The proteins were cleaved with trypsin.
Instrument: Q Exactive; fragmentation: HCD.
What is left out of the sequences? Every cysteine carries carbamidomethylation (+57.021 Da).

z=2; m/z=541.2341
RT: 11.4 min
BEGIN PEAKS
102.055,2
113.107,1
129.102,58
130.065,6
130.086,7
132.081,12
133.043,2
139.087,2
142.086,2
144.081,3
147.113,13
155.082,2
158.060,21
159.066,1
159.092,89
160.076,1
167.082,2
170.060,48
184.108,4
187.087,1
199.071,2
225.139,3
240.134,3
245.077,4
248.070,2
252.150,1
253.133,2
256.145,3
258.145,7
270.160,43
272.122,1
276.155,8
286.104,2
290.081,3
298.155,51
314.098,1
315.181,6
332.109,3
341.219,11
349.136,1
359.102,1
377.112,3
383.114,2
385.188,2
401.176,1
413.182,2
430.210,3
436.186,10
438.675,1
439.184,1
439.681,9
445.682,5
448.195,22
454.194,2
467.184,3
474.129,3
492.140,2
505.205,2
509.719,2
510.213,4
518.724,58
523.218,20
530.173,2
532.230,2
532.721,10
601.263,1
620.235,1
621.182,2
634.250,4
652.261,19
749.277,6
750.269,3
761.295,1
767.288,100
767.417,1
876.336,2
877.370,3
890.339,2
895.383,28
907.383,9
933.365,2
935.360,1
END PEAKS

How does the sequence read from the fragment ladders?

Precursor neutral mass is 1080.454 Da (m/z 541.2341, charge state 2+).

The y series is read from the C-terminus and starts from water plus a proton (19.018):
y1 147.113: +128.095 = K
y2 276.155: +129.042 = E
y3 436.186: +160.031 = C(+57.02)
y4 523.218: +87.032 = S
y5 652.261: +129.043 = E
y6 767.288: +115.027 = D
y7 895.383: +128.095 = K
Last y -> MH+ (whole peptide): 186.08 = W

b ions in order from the N-terminus, measured from a proton (1.007):
b2 315.181: +314.174 = possibly K + W
b3 430.210: +115.029 = D
b? 935.360: +505.150 = a gap of unknown composition
Whole peptide (MH+, less water) minus the last b ion: 128.09 = K

It matches WKDESCEK, which is 1080.455 Da by calculation.

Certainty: 0.99
Peak annotations:
147.11 → y1 +K
276.16 → y2 +E
436.19 → y3 +C
523.22 → y4 +S
652.26 → y5 +E
767.29 → y6 +D
895.38 → y7 +K
448.20 → y7^2
315.18 → b2 +WK
430.21 → b3 +D
935.36 → b7
129.10 → y1-H2O
130.09 → y1-NH3
258.15 → y2-H2O
505.21 → y4-H2O
634.25 → y5-H2O
749.28 → y6-H2O
877.37 → y7-H2O
439.68 → y7-NH3^2
298.16 → b2-NH3
413.18 → b3-NH3
532.23 → parent-H2O^2
532.72 → parent-NH3^2
245.08 → internal DE
248.07 → internal SC
290.08 → internal CE
314.10 → internal DES-H2O
332.11 → internal DES
359.10 → internal ESC-H2O
377.11 → internal ESC
492.14 → internal DESC
102.06 → E immonium
133.04 → C(cam) immonium
159.09 → W immonium